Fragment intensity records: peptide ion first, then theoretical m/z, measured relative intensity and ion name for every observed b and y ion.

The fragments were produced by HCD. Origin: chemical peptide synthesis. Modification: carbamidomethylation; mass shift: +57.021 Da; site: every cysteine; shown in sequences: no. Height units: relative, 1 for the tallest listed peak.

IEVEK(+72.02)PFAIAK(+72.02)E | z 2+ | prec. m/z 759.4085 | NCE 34
(148.0604 0.16) <y1>
(243.1339 0.42) <b2>
(342.2024 0.18) <b3>
(348.1765 1.00) <y2>
(419.2137 0.26) <y3>
(458.2448 0.03) <b7^2>
(471.2449 0.18) <b4>
(532.2977 0.05) <y4>
(671.3610 0.28) <b5>
(768.4138 0.04) <b6>
(847.4560 0.14) <y7>
(915.4822 0.09) <b7>
(986.5193 0.21) <b8>
(1099.6034 0.07) <b9>
(1170.6405 0.05) <b10>

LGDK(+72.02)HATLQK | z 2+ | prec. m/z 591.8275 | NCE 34
(147.1128 0.74) <y1>
(171.1128 0.17) <b2>
(275.1714 0.35) <y2>
(286.1397 0.12) <b3>
(312.1610 0.02) <b5^2>
(347.6796 0.03) <b6^2>
(349.2032 0.08) <y6^2>
(388.2554 0.27) <y3>
(398.2034 0.17) <b7^2>
(449.2613 0.54) <y7^2>
(454.7455 0.06) <b8^2>
(486.2558 0.16) <b4>
(489.3031 0.43) <y4>
(506.7747 0.30) <y8^2>
(518.7747 0.07) <b9^2>
(535.2855 1.00) <y9^2>
(560.3402 0.69) <y5>
(623.3148 0.42) <b5>
(694.3519 0.52) <b6>
(697.3992 0.81) <y6>
(795.3995 0.80) <b7>
(897.5153 0.20) <y7>
(908.4836 0.55) <b8>
(1012.5422 0.17) <y8>
(1036.5422 0.34) <b9>
(1069.5636 0.34) <y9>

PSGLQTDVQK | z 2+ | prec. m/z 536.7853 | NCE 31
(147.1128 0.58) <y1>
(185.0921 0.40) <b2>
(242.1135 0.47) <b3>
(275.1714 0.29) <y2>
(355.1976 0.48) <b4>
(359.6901 0.05) <y6^2>
(374.2398 0.28) <y3>
(483.2562 0.21) <b5>
(488.2589 0.10) <y9^2>
(489.2667 0.08) <y4>
(584.3038 0.04) <b6>
(590.3144 0.38) <y5>
(699.3308 0.39) <b7>
(718.3730 0.35) <y6>
(798.3992 0.10) <b8>
(831.4570 0.01) <y7>
(888.4785 0.71) <y8>
(926.4578 0.08) <b9>
(975.5106 1.00) <y9>

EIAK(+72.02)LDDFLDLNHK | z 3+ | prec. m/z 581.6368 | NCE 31
(147.1128 0.21) <y1>
(243.1339 0.27) <b2>
(284.1717 0.46) <y2>
(313.6665 0.08) <y5^2>
(370.2085 0.18) <y6^2>
(398.2146 0.25) <y3>
(443.7427 0.10) <y7^2>
(501.2562 0.07) <y8^2>
(511.2987 0.40) <y4>
(514.2871 0.07) <b4>
(558.7697 0.23) <y9^2>
(615.3117 0.84) <y10^2>
(626.3256 0.92) <y5>
(715.3698 0.06) <y11^2>
(739.4097 0.61) <y6>
(750.8883 0.09) <y12^2>
(807.4303 0.08) <y13^2>
(857.4251 0.17) <b7>
(886.4781 0.27) <y7>
(1001.5051 0.44) <y8>
(1004.4935 0.02) <b8>
(1116.5320 1.00) <y9>
(1229.6161 0.68) <y10>

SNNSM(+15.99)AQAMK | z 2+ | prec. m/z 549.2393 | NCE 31
(147.1128 0.49) <y1>
(202.0822 1.00) <b2>
(278.1533 0.22) <y2>
(316.1252 0.05) <b3>
(349.1904 0.47) <y3>
(391.6804 0.05) <y7^2>
(403.1572 0.04) <b4>
(448.7019 0.06) <y8^2>
(477.2490 0.15) <y4>
(505.7233 0.03) <y9^2>
(548.2861 0.47) <y5>
(621.2297 0.01) <b6>
(695.3215 0.25) <y6>
(749.2883 0.01) <b7>
(782.3535 0.37) <y7>
(896.3964 0.40) <y8>

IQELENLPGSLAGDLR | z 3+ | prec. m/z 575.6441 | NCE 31
(175.1190 1.00) <y1>
(242.1499 0.22) <b2>
(266.1479 0.02) <y5^2>
(288.2030 0.53) <y2>
(371.1925 0.17) <b3>
(403.2299 0.14) <y3>
(443.2431 0.37) <y9^2>
(484.2766 0.09) <b4>
(531.2885 0.45) <y5>
(556.8066 0.07) <y11^2>
(613.3192 0.17) <b5>
(644.3726 0.06) <y6>
(727.3621 0.10) <b6>
(731.4046 0.16) <y7>
(788.4261 0.14) <y8>
(806.4205 0.11) <y15^2>
(840.4462 0.17) <b7>
(885.4789 0.38) <y9>
(998.5629 0.01) <y10>

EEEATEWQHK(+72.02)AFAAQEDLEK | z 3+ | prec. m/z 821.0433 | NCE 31
(147.1128 0.60) <y1>
(259.0925 0.87) <b2>
(276.1554 0.25) <y2>
(388.1351 0.39) <b3>
(389.2395 0.33) <y3>
(416.7060 0.05) <y7^2>
(459.1722 0.06) <b4>
(504.2664 0.41) <y4>
(525.7587 0.07) <y9^2>
(560.2198 0.05) <b5>
(561.2773 0.03) <y10^2>
(633.3090 0.39) <y5>
(670.7913 0.01) <b10^2>
(729.8648 0.35) <y12^2>
(761.3676 0.41) <y6>
(779.8441 0.02) <b12^2>
(793.8941 0.03) <y13^2>
(815.3626 0.01) <b13^2>
(832.4047 1.00) <y7>
(875.3417 0.02) <b7>
(886.9338 0.50) <y14^2>
(903.4418 0.87) <y8>
(951.4550 0.22) <y15^2>
(979.4318 0.01) <b16^2>
(1001.9789 0.83) <y16^2>
(1003.4003 0.03) <b8>
(1037.4974 0.42) <y17^2>
(1050.5103 0.66) <y9>
(1102.0188 0.49) <y18^2>
(1121.5474 0.55) <y10>
(1140.4592 0.07) <b9>
(1166.5400 0.04) <y19^2>
(1321.6635 0.22) <y11>
(1340.5753 0.03) <b10>
(1411.6124 0.03) <b11>
(1458.7223 0.17) <y12>
(1586.7809 0.03) <y13>

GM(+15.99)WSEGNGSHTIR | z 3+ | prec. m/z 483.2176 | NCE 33
(175.1190 1.00) <y1>
(205.0641 0.51) <b2>
(263.6584 0.13) <y4^2>
(288.2030 0.20) <y2>
(307.1745 0.06) <y5^2>
(335.6852 0.11) <y6^2>
(389.2507 0.49) <y3>
(391.1435 0.05) <b3>
(392.7067 0.07) <y7^2>
(421.2174 0.38) <y8^2>
(485.7387 0.12) <y9^2>
(526.3096 0.39) <y4>
(529.2547 0.36) <y10^2>
(613.3416 0.23) <y5>
(622.2944 0.10) <y11^2>
(670.3631 0.47) <y6>
(784.4060 0.25) <y7>
(841.4275 0.90) <y8>
(970.4701 0.49) <y9>
(1057.5021 0.61) <y10>